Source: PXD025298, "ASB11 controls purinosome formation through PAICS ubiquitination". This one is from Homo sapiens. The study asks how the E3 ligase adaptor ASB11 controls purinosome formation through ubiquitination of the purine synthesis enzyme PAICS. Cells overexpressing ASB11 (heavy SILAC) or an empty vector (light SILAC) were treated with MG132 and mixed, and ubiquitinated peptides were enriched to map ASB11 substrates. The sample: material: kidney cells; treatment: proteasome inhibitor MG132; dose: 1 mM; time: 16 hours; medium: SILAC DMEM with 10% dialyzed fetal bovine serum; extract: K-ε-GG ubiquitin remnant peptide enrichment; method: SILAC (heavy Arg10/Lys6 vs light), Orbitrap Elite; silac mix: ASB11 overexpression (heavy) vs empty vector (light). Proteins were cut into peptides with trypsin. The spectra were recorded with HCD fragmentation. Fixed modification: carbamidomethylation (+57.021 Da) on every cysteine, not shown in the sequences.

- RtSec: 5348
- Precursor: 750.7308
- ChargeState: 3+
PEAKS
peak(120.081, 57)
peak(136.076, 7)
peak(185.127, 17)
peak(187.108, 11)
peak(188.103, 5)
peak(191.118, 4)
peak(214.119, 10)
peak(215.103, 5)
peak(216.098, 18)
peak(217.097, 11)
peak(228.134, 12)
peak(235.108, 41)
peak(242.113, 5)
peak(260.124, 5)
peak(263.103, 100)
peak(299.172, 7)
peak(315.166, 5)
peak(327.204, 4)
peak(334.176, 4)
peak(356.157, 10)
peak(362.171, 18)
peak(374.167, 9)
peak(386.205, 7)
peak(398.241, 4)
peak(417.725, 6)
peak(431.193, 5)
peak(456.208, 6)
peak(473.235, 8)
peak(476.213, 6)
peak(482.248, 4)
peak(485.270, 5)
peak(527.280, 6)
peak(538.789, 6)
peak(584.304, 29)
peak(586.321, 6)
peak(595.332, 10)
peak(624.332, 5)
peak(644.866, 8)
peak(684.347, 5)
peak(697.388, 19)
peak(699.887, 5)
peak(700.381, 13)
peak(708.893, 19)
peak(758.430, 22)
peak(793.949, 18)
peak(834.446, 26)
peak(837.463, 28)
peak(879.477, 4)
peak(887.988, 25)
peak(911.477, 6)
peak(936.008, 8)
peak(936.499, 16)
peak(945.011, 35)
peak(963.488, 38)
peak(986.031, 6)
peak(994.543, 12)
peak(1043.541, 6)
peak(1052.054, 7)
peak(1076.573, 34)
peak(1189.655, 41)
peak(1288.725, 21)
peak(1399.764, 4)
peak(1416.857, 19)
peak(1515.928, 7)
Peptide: FDVNTSAVQVLIEHIGNLDR[Label:13C(6)15N(4)] (0.99)
PTMs: a heavy SILAC label on R20; Calculated mass: 2249.1680 Da; Precursor mass error: +1.2 ppm; Matched intensity: 88%; Cleavages seen: 17 of 19; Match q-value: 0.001; From protein: Clathrin heavy chain 1 (CLTC, Q00610); Position in protein: 1075-1094; Taxon: Homo sapiens; Neutral mass: 2249.171 Da; Order not shown by the fragments: N17-D19
What each peak is: 120.081 -> Imm-F | 185.127 -> y1 | 187.108 -> internal-DV-CO | 188.103 -> internal-NT-CO | 214.119 -> internal-VN | 215.103 -> internal-DV | 216.098 -> internal-NT | 228.134 -> internal-VQ | 235.108 -> a2 | 242.113 -> internal-TSA-H2O | 260.124 -> internal-TSA | 263.103 -> b2 | 299.172 -> internal-AVQ | 315.166 -> internal-VNT | 327.204 -> internal-VQV | 334.176 -> a3 | 362.171 -> b3 | 374.167 -> internal-NTSA | 386.205 -> internal-SAVQ | 398.241 -> internal-AVQV | 417.725 -> y7++ | 476.213 -> b4 | 482.248 -> y8++ | 527.280 -> y4 | 538.789 -> y9++ | 584.304 -> y5 | 586.321 -> y10-H2O++ | 595.332 -> y10++ | 644.866 -> y11++ | 697.388 -> y6 | 699.887 -> y12-H2O++ | 700.381 -> y12-NH3++ | 708.893 -> y12++ | 758.430 -> y13++ | 793.949 -> y14++ | 834.446 -> y7 | 837.463 -> y15++ | 879.477 -> y16-NH3++ | 887.988 -> y16++ | 936.008 -> y17-H2O++ | 936.499 -> y17-NH3++ | 945.011 -> y17++ | 963.488 -> y8 | 986.031 -> y18-NH3++ | 994.543 -> y18++ | 1052.054 -> y19++ | 1076.573 -> y9 | 1189.655 -> y10 | 1288.725 -> y11